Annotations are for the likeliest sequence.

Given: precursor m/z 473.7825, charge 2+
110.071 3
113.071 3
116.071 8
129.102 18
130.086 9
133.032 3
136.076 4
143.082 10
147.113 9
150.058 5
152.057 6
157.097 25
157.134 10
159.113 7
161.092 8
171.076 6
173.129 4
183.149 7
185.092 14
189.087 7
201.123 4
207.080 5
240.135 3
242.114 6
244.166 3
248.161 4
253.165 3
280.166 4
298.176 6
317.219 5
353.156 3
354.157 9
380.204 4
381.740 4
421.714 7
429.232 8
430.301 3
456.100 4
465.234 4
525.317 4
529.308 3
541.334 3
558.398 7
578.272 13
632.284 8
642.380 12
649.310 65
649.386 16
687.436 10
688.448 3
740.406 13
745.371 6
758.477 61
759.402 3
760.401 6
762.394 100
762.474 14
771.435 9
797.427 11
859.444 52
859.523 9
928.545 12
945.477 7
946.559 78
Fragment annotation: y1-H2O (129.102) | y1-NH3 (130.086) | y1 (147.113) | a2 (161.092) | b2-H2O (171.076) | b2 (189.087) | b3-H2O (242.114) | y3 (317.219) | y4 (430.301) | y5 (558.398) | y6 (687.436) | y7 (758.477) | y8 (859.523) | parent (946.559)
Candidate peptides:
- STAEKLGLK [very strong, 99%]
Modifications: none | Elemental formula: C41H75N11O14 | Calculated monoisotopic mass: 945.5495 Da | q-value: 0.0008 | Protein: Probable helicase senataxin (SETX, Q7Z333) | Protein positions: 1282-1290 | Protein's organism: Homo sapiens | Precursor neutral mass: 945.550 Da | Residues the ladder does not order: G7-L8
Apparently also in the isolation window: SPLARSQGM, charge 2, m/z 473.74; its peaks: y1 (150.058) | b2 (185.092) | y2 (207.080) | b3 (298.176) | b5 (525.317) | y5 (578.272) | y6 (649.310) | b7 (740.406) | y7 (762.394) | b8 (797.427) | y8 (859.444)

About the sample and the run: In terms of species, the sample is from Homo sapiens. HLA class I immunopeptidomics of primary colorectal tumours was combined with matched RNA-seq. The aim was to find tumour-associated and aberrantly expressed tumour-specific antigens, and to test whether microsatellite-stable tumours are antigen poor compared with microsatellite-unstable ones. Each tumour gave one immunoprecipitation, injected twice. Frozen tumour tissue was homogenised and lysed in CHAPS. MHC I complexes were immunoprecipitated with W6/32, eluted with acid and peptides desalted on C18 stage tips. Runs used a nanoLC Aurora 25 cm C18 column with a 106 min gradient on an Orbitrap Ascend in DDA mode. Sample details: material: primary tumor tissue (colon); clinical group: colorectal adenocarcinoma; extract: HLA class I peptides (W6/32 immunoprecipitation). Digestion: none; peptides measured without protease treatment. Source instrument: Orbitrap Ascend.